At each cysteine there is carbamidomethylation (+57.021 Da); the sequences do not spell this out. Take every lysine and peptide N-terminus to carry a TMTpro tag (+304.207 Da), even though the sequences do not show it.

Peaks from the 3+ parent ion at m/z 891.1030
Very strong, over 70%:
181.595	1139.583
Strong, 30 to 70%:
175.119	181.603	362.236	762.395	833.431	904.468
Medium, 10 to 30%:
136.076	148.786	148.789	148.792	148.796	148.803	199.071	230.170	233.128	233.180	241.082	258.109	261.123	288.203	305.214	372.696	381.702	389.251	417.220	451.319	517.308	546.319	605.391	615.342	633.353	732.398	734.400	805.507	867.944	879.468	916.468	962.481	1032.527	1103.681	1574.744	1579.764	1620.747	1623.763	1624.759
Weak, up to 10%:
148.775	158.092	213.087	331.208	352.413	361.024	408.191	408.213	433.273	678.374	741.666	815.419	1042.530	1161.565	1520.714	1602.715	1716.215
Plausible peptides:
1. GPSSEAAQEGDAQPYFSQSVGVR, probability 99%
PTMs: only the fixed ones; Calculated mass: 2670.2846 Da; Share of listed intensity explained: 43%; Bonds covered: 15 of 22; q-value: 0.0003; Protein match: Protein transport protein Sec16A (Sec16a, E9QAT4); Protein positions: 419-441; Organism: Mus musculus; Neutral mass: 2670.287 Da
What each peak is: 1139.583 is y(10) | 762.395 is b(5) | 833.431 is b(6) | 175.119 is y(1) | 904.468 is b(7) | 362.236 is b(1) | 879.468 is y(8) | 546.319 is b(3) | 615.342 is b(4)-H2O | 732.398 is y(7) | 305.214 is whole tag | 734.400 is a(5) | 633.353 is b(4) | 1032.527 is b(8) | 136.076 is imm Y | 517.308 is y(5) | 331.208 is y(3) | 1042.530 is y(9) | 408.191 is int. PYF | 158.092 is y(1)-NH3 | 815.419 is b(6)-H2O | 1161.565 is b(9)

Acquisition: Source species: Mus musculus. A TMTpro 16-plex reference sample built from liver proteomes of eight genetically divergent mouse strains serves as a standard to measure reporter-ion interference, using peptides carrying strain-specific missense variants. The same mixed standard was injected in triplicate with three acquisition methods (high-resolution MS2, SPS-MS3, real-time-search MS3), each with and without FAIMS ion mobility. Recorded for this sample: material: liver; mixed channels: liver from 8 mouse strains (129S1/SvImJ, A/J, C57BL/6J, CAST/EiJ, NOD/ShiLtJ, NZO/HlLtJ, PWK/PhJ, WSB/EiJ). For digestion, trypsin was used. MS2 spectra: HCD, acquired on Orbitrap Eclipse.